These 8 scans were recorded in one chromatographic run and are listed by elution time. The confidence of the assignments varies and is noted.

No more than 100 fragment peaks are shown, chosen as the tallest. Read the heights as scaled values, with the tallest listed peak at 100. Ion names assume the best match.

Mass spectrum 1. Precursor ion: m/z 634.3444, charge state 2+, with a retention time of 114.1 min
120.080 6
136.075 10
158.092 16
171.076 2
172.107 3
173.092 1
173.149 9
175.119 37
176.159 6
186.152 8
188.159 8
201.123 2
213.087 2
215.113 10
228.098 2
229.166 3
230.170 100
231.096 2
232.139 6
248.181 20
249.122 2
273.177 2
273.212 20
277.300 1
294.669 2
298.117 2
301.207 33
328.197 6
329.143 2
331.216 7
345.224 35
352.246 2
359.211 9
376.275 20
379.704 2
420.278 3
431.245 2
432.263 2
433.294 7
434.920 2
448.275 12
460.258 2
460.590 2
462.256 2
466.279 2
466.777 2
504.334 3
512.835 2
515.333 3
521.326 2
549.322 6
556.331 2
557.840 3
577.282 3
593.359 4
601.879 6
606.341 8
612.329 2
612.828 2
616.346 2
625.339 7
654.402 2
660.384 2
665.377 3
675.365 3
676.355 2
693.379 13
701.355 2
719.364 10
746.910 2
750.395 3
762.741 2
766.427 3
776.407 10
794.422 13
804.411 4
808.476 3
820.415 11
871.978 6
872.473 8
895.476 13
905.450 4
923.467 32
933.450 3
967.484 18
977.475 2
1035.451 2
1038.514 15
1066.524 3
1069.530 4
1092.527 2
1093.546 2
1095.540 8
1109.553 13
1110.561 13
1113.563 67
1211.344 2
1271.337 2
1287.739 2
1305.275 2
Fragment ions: intact tag (230.170); y1 (175.119); y3 (345.224); b1 (301.207); b7 (923.467); a1 (273.212); y9 (967.484); y1-NH3 (158.092); b5 (693.379); a7 (895.476); b6 (794.422); b2 (448.275); y8 (820.415); y2-NH3 (215.113); y7 (719.364); b6-H2O (776.407); b4 (606.341); prec-H2O 2+ (625.339); y3-NH3 (328.197); y2 (232.139); immonium F (120.080); b3 (549.322); b7-H2O (905.450); a5 (665.377); b5-H2O (675.365); a2 (420.278); a6 (766.427); a3 (521.326); internal-TE (231.096); y7-H2O (701.355); internal-FT (249.122); internal-TE-H2O (213.087)
Possible sequences: {"[+229.1629]-AFTGSTEIGR": 0.99}
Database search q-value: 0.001
Protein: Aldehyde dehydrogenase, mitochondrial (ALDH2, P05091)
Location: 259-268
Residues the ladder does not order: none

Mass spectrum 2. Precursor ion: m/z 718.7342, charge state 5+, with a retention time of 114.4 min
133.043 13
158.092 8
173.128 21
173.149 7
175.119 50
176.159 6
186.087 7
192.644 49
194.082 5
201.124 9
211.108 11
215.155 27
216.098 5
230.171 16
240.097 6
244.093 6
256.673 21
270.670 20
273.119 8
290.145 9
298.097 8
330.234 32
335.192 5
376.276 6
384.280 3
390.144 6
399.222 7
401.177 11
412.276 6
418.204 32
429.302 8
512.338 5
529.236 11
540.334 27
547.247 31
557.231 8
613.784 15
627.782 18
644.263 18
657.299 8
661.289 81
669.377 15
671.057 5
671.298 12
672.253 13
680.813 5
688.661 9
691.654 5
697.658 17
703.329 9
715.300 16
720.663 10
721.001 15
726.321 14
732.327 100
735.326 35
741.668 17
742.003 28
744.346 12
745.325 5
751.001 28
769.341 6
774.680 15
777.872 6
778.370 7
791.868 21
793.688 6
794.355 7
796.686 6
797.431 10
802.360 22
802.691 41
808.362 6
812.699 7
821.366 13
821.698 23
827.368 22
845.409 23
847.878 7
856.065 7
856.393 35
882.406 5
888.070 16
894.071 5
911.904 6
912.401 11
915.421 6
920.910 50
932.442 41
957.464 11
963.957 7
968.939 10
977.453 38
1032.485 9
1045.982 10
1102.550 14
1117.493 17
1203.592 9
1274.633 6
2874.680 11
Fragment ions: y6 (732.327); y5 (661.289); y1 (175.119); y8 (932.442); y3 (418.204); y4 (547.247); b3-CH4SO (540.334); y7 (845.409); y5-NH3 (644.263); b7-CH4SO (1117.493); intact tag (230.171); y6-NH3 (715.300); b4-CH4SO (669.377); y10 (1102.550); immonium C(cam) (133.043); b6-CH4SO (957.464); y4-H2O (529.236); y3-NH3 (401.177); b5-CH4SO (797.431); y2 (290.145); y11 (1203.592); y1-NH3 (158.092); y2-NH3 (273.119); b2-CH4SO (412.276); y12 (1274.633); internal-C[+57.0215]ATG (390.144)
Possible sequences: {"[+229.1629]-M[+15.9949]VQEQC[+57.0215]C[+57.0215]HSQLEELHC[+57.0215]ATGISLANEQDR with an M+1 precursor": 0.80, "something else": 0.20}

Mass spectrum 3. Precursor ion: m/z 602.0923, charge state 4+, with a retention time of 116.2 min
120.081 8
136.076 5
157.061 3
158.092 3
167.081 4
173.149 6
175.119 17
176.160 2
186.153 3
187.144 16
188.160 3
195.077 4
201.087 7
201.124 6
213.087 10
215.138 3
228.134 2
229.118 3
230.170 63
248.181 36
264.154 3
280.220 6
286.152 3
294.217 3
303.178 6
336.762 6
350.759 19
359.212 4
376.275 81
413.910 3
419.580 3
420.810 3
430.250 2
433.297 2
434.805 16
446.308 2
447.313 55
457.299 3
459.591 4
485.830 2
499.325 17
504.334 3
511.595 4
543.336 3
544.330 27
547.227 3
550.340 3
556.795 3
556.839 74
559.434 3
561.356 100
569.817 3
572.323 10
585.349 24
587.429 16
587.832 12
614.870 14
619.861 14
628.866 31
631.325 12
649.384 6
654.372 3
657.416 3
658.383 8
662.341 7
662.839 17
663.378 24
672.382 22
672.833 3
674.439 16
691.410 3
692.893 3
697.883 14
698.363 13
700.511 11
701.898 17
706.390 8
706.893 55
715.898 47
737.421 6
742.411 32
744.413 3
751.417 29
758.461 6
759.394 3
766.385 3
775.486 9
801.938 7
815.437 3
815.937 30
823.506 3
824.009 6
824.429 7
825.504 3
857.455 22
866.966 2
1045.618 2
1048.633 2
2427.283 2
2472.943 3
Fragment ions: y3 (561.356); y1 (376.275); b6 2+ (556.839); intact tag (230.170); b10-H2O 2+ (706.893); y2 (447.313); b10 2+ (715.898); b11-H2O 2+ (742.411); b8 2+ (628.866); b12 2+ (815.937); b11 2+ (751.417); y3-NH3 (544.330); b7 2+ (585.349); b9-H2O 2+ (663.378); b13-H2O 2+ (857.455); b9 2+ (672.382); b2 2+ (350.759); b5 2+ (499.325); b4 2+ (434.805); internal-TL-CO (187.144); y4 (674.439); b1 (587.429); b8-H2O 2+ (619.861); b2 (700.511); y5 (775.486); internal-AE (201.087); y5-NH3 (758.461); y4-NH3 (657.416); b1 2+ (294.217); a1 (559.434); internal-TL (215.138); internal-LN (228.134)
Possible sequences: {"[+229.1629]-K[+229.1629]LPAEN[+0.9840]GSSSAETLNAK[+229.1629]": 0.99}
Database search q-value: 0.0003
Protein: Myosin light chain kinase, smooth muscle (MYLK, Q15746)
Location: 990-1006
Residues the ladder does not order: P3-A4

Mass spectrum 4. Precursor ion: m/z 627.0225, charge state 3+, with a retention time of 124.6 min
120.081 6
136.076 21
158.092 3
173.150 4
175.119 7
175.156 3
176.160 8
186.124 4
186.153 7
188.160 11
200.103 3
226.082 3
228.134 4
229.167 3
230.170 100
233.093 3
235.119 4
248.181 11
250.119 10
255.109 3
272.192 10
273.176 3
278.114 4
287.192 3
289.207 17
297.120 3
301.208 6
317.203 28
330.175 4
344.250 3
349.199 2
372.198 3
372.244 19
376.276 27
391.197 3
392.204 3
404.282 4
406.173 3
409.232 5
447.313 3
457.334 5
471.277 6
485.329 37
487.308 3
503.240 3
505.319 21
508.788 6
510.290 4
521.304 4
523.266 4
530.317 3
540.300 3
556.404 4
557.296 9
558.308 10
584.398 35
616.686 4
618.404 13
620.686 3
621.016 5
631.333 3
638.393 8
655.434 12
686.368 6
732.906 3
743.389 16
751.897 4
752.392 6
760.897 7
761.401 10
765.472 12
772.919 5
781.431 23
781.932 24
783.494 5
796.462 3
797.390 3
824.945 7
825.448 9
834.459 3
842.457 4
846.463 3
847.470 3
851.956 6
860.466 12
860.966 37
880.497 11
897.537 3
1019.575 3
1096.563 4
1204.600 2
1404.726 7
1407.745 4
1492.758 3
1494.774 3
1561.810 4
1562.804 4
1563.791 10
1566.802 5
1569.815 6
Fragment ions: intact tag (230.170); b1 (317.203); y1 (376.276); y12 2+ 13C (781.932); y12 2+ (781.431); y2 (505.319); a1 (289.207); b6 (743.389); y3 (618.404); y4 (765.472); y5 (880.497); b4 (558.308); b9 2+ (557.296); immonium F (120.081); b3 (471.277); b5 (686.368); b12 2+ 13C (752.392); prec-NH3 3+ (621.016); y12-NH3 2+ (772.919); b7 (842.457); y6-NH3 2+ (510.290); b9-NH3 (1096.563); b12 2+ (751.897); y6-NH3 (1019.575); y11 2+ (732.906); prec-H2O 3+ (620.686); b4-H2O (540.300); y2-H2O (487.308); a4 (530.317)
Possible sequences: {"[+229.1629]-SPGSQGVRDFIEK[+229.1629] with an M+1 precursor": 0.99}
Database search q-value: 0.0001
Protein: NADH dehydrogenase [ubiquinone] 1 alpha subcomplex subunit 2 (NDUFA2, O43678)
Location: 27-39
Residues the ladder does not order: none

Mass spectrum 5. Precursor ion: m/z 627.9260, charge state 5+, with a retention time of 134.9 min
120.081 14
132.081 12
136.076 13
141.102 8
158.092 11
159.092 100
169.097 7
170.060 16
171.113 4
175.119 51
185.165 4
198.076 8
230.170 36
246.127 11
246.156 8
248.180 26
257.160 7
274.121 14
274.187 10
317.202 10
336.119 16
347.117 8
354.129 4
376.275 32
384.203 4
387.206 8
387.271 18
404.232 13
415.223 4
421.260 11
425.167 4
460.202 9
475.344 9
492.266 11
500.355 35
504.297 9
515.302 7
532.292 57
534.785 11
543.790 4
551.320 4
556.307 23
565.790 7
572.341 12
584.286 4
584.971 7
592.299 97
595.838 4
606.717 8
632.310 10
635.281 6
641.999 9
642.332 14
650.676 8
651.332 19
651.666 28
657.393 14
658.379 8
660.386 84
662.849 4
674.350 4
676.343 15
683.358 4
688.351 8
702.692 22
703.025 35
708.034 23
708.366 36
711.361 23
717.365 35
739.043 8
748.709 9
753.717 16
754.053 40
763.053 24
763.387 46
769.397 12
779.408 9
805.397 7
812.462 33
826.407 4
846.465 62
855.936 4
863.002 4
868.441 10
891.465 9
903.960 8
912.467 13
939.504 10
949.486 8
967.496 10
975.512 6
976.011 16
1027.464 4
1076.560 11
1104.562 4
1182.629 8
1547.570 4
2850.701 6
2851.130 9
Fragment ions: immonium W (159.092); b9 2+ (592.299); y5 (660.386); y6 (846.465); b3 (532.292); y1 (175.119); b19 3+ 13C (763.387); intact tag (230.170); b18 3+ (717.365); y4 (500.355); b16 3+ 13C (651.666); b19 3+ (763.053); b16 3+ (651.332); y3 (387.271); y16 2+ 13C (976.011); b11 2+ (676.343); immonium F (120.081); internal-C[+57.0215]L (274.121); b7 (912.467); b2 (404.232); b8 2+ (534.785); y1-NH3 (158.092); internal-C[+57.0215]L-CO (246.127); y7 2+ (492.266); b16-H2O 2+ (967.496); b10-NH3 2+ (632.310); b1 (317.202); y2 (274.187); a3 (504.297); y14 2+ (891.465); internal-WC[+57.0215]L (460.202); internal-PA-CO (141.102); internal-C[+57.0215]LL (387.206); internal-WC[+57.0215] (347.117); y16 3+ (650.676); internal-PA (169.097); y2-NH3 (257.160); y16 2+ (975.512); y6-NH3 2+ (415.223)
Possible sequences: {"[+229.1629]-SSQPPADRDPAPFRAEPTHWC[+57.0215]LLVR with an M+3 precursor": 0.99}
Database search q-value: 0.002
Protein: Cleavage and polyadenylation specificity factor subunit 1 (CPSF1, Q10570)
Location: 765-789
Residues the ladder does not order: P4-D7, P10-A11, P12-E16, P17-T18

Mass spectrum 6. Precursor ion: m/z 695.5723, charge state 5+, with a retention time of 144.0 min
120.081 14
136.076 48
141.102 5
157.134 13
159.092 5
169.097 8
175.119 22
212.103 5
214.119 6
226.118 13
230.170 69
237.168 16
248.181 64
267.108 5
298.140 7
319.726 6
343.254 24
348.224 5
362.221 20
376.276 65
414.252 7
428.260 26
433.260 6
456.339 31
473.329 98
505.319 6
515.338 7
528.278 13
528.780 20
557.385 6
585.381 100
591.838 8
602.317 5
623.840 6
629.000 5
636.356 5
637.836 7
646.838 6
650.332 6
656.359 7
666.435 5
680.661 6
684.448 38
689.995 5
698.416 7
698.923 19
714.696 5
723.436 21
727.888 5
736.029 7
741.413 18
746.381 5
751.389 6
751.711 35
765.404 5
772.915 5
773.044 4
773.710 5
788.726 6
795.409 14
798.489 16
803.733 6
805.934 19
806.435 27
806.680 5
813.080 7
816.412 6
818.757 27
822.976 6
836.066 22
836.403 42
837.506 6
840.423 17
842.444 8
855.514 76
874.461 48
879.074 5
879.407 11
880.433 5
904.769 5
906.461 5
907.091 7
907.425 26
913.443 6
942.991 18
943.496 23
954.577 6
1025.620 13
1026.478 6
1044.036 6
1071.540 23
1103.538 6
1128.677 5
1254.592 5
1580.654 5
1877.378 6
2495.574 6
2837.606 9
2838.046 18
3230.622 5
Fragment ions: b3 (585.381); b6 (855.514); intact tag (230.170); b4 (684.448); b2 (456.339); b1 (343.254); y21-CH4SO 2+ (1071.540); y1 (175.119); b5 (798.489); b8 (1025.620); y12-CH4SO 2+ (591.838); y9-CH4SO (842.444); y21 3+ (736.029); y18 3+ (650.332); b6-H2O (837.506); y23 3+ (816.412); y12 2+ (623.840); a3 (557.385); b7 (954.577); y21 2+ (1103.538); b4-H2O (666.435)
Possible sequences: {"[+229.1629]-LLEVNGVALQGAEHHEAVEALRGAGTAVQM[+15.9949]R with an M+2 precursor": 0.85, "something else": 0.15}
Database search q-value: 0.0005
Protein: Protein scribble homolog (SCRIB, Q14160)
Location: 780-810
Residues the ladder does not order: L9-Q10, G11-E13, H14-E19, A20-M30

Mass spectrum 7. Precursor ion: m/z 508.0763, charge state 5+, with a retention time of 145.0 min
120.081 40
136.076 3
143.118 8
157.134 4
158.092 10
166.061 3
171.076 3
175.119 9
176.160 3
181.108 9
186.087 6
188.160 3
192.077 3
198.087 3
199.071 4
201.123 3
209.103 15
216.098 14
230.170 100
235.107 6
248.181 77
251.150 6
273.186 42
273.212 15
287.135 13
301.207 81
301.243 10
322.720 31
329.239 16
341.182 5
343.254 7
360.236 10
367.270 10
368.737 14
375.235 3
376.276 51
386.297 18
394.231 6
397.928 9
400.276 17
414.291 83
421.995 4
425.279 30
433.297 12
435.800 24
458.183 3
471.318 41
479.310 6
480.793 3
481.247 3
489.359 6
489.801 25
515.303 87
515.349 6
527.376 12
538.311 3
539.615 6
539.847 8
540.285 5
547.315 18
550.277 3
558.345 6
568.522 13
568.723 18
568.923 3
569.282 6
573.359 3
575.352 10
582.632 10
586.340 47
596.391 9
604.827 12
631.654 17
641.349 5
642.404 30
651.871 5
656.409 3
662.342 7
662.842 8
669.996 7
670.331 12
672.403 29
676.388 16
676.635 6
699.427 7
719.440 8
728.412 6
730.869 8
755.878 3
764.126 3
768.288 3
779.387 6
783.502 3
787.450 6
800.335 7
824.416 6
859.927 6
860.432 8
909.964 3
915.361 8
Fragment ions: intact tag (230.170); b2 (414.291); b1 (301.207); y1 (376.276); immonium F (120.081); b4 (642.404); y5 2+ (425.279); y6 2+ (489.801); a2 (386.297); y7 2+ (547.315); y13 3+ (631.654); a1 (273.212); y4 2+ (368.737); y8 2+ (604.827); y14 3+ 13C (670.331); b3 (527.376); y12 3+ (582.632); y10 2+ (730.869); y4-NH3 (719.440); y9 2+ 13C (662.842); y14 3+ (669.996); y9 2+ (662.342); y11 3+ (539.615); y2-NH3 (515.349); y6-H2O 2+ (480.793); b10 3+ (481.247); y7-H2O 2+ (538.311)
Possible sequences: {"[+229.1629]-ALLDFERHDDDELGFRK[+229.1629] with an M+2 precursor": 0.99}
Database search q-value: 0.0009
Protein: Small G protein signaling modulator 3 (SGSM3, Q96HU1)
Location: 487-503
Residues the ladder does not order: G14-R16

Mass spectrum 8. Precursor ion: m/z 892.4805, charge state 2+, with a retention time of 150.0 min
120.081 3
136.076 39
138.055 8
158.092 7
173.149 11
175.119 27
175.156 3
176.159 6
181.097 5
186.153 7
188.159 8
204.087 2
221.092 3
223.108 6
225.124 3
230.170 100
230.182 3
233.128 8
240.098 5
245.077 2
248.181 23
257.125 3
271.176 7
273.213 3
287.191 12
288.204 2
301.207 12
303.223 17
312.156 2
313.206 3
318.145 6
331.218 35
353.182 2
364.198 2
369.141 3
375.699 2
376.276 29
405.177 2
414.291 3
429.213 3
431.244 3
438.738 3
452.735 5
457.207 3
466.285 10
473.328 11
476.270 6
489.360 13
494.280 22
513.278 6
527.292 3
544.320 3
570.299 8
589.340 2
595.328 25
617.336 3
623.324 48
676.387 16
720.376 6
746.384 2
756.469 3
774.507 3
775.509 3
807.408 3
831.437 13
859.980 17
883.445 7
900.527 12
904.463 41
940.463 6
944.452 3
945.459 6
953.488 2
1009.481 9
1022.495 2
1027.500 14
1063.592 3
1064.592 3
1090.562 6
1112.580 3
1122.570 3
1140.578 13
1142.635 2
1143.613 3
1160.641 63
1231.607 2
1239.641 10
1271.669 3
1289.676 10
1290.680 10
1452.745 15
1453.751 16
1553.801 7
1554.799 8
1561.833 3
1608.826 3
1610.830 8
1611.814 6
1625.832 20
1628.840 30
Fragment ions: intact tag (230.170); y10 (1160.641); b3 (623.324); immonium Y (136.076); b1 (331.218); y1 (175.119); a3 (595.328); b2 (494.280); a1 (303.223); y12 13C (1453.751); y12 (1452.745); b7 (1027.500); b8 (1140.578); y8 (900.527); a2 (466.285); b9 (1239.641); y11 13C (1290.680); y11 (1289.676); b7-H2O (1009.481); b5 (883.445); y1-NH3 (158.092); y2-NH3 (271.176); b2-H2O (476.270); internal-PYG (318.145); b6 (940.463); b4 (720.376); internal-QQ (257.125); y9 13C (1064.592); y4 (544.320); y4-NH3 (527.292); y6 (756.469); internal-YG (221.092); b8-H2O (1122.570); y11-H2O (1271.669); y10-NH3 (1143.613); a8 (1112.580); y9 (1063.592); y10-H2O (1142.635); internal-PYGS (405.177); y2 (288.204)
Possible sequences: {"[+229.1629]-TYEPYGSLVQQIR with an M+1 precursor": 0.99}
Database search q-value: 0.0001
Protein: Interferon-induced protein 44 (IFI44, Q8TCB0)
Location: 176-188
Residues the ladder does not order: none

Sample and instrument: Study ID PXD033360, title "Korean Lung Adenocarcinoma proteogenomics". Source organism: Homo sapiens. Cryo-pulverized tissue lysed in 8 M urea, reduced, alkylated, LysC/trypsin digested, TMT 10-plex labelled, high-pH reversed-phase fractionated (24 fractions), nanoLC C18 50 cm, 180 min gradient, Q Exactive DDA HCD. Sample conditions: material: lung tissue; clinical group: never-smoker lung adenocarcinoma without EGFR or ALK alteration; extract: tryptic peptides, high-pH reversed-phase fraction, global proteome; fraction: 19. The protease here was trypsin. Fragmentation: HCD; instrument: Q Exactive.